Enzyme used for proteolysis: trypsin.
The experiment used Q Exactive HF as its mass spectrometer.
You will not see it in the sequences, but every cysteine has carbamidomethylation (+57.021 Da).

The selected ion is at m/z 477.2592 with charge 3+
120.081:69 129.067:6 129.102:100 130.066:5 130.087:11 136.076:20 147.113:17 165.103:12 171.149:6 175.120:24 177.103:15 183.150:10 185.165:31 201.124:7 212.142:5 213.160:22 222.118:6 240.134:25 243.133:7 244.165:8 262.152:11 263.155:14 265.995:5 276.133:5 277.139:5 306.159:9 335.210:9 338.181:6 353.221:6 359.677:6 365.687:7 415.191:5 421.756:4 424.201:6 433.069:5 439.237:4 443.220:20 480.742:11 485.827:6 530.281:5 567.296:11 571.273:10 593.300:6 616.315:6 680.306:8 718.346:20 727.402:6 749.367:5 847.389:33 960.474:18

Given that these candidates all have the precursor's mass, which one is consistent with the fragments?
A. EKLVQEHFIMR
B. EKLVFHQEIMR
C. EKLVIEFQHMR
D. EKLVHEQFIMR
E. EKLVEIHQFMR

EKLVIEFQHMR, candidate C. Matched b and y ions per candidate: 6 for A, 5 for B, 11 for C, 5 for D and 7 for E.

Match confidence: 99%
Marked peaks: y1 at 175.120 | y2 at 306.159 | y3 at 443.220 | y4 at 571.273 | y5 at 718.346 | y5²⁺ at 359.677 | y6 at 847.389 | y6²⁺ at 424.201 | y7 at 960.474 | y7²⁺ at 480.742 | y8²⁺ at 530.281 | y6-H2O²⁺ at 415.191 | b2-H2O at 240.134 | b3-H2O at 353.221 | Imm-F at 120.081